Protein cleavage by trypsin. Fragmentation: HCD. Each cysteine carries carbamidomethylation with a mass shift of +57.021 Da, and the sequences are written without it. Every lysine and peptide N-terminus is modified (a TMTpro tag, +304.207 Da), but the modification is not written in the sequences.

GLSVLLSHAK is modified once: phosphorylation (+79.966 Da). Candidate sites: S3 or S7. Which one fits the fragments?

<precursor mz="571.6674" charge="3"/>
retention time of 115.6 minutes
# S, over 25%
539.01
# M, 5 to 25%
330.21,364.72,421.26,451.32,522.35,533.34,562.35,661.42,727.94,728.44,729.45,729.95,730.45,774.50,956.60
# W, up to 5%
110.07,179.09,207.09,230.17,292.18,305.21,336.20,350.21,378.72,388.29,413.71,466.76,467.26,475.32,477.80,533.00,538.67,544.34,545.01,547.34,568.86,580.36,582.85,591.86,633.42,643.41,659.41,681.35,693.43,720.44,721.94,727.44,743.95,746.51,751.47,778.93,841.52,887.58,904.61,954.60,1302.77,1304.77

Ion(s) b3 at 562.35, b4 at 661.42 and b5 at 774.50: match for S7, no match for S3. It sits on S7: GLSVLLS(ph)HAK.

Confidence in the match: 99%
Fragment matches: 110.07 = immonium H, 305.21 = cleaved tag, 330.21 = y3++, 364.72 = y4-H3PO4++, 413.71 = y4++, 421.26 = y5-H3PO4++, 451.32 = y1, 475.32 = b2, 477.80 = y6-H3PO4++, 522.35 = y2, 539.01 = precursor-H3PO4+++, 544.34 = b3-H2O, 547.34 = b8-H3PO4++, 562.35 = b3, 582.85 = b9-H3PO4++, 633.42 = a4, 643.41 = b4-H2O, 659.41 = y3, 661.42 = b4, 728.44 = y4-H3PO4, 746.51 = a5, 774.50 = b5, 841.52 = y5-H3PO4, 887.58 = b6, 954.60 = y6-H3PO4, 956.60 = b7-H3PO4